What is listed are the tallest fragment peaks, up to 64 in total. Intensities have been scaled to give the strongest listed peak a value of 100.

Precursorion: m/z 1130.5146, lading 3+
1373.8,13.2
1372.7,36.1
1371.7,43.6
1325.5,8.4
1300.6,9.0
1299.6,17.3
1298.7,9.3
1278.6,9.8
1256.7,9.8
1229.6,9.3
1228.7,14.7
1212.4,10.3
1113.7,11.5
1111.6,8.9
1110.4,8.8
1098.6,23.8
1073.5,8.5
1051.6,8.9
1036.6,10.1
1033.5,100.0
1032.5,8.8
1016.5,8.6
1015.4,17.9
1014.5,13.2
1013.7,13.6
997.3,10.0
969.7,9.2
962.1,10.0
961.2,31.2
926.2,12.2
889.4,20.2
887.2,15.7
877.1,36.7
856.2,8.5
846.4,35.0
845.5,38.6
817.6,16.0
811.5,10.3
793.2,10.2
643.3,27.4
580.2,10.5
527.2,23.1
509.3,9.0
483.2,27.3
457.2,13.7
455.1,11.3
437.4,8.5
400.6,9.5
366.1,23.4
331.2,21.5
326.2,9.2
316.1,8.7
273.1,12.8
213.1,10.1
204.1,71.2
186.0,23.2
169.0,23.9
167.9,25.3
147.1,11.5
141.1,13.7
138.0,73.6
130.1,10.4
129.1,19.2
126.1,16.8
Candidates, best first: not identified
Precursor neutral mass: 3388.522 Da

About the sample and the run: Sample organism: Mus musculus. Spectrometer: Orbitrap Fusion Lumos. Fragment masses are of low resolution, good to about 0.5 m/z.